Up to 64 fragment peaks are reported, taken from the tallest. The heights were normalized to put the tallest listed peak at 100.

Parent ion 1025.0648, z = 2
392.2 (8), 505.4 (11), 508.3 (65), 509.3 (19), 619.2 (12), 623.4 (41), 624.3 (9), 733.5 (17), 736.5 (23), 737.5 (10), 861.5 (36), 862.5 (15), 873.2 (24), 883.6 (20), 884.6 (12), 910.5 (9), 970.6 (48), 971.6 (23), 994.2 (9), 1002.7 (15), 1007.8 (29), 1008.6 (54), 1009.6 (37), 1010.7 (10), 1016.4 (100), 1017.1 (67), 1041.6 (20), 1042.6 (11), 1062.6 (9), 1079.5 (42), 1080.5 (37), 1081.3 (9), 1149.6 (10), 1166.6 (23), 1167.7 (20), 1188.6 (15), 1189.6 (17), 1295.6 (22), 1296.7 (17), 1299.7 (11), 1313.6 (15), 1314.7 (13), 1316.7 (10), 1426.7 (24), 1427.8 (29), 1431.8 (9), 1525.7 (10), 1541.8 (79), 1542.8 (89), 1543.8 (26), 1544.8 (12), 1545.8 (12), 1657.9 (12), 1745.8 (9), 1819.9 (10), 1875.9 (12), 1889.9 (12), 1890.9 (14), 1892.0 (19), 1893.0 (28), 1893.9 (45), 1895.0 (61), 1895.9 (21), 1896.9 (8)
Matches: {"[TMTpro]-SLNNQFASFID[Carbamidomethyl]K[TMTpro]": 0.90}
Explained intensity: 48%
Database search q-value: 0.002
Source protein: Keratin, type II cytoskeletal 1 (KRT1, P04264)
Residues the ladder does not order: D11-K12
Peak annotations:
y2	623.4
y3	736.5
y4	883.6
y5	970.6
y6	1041.6
y7	1188.6
y8	1316.7
y10	1544.8
y11	1657.9
b1	392.2
b2	505.4
b3	619.2
b4	733.5
b5	861.5
b6	1008.6
b7	1079.5
b8	1166.6
b9	1313.6
b10	1426.7
y8-NH3	1299.7
b7-NH3	1062.6
b8-NH3	1149.6
b9-H2O	1295.6
p-H2O^2+	1016.4
y2 isotope	624.3
y3 isotope	737.5
b5 isotope	862.5
y4 isotope	884.6
y5 isotope	971.6
b6 isotope	1009.6
y6 isotope	1042.6
b8 isotope	1167.7
b9 isotope	1314.7
y10 isotope	1545.8

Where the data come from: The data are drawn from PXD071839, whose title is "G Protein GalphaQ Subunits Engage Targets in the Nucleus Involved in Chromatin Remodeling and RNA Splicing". Source species: Homo sapiens. Conditions of this sample: strain: HEK293A; material: cells; extract: streptavidin pulldown of biotinylated proteins; multiplexed conditions: Galphaq(Q209L)-TurboID, Galphaq(wild type)-TurboID, TurboID-CaaX control. The protein sample was treated with trypsin for digestion. For these measurements the instrument was Orbitrap Fusion and fragmentation was done by CID. MS2 resolution: low (0.5 m/z tolerance).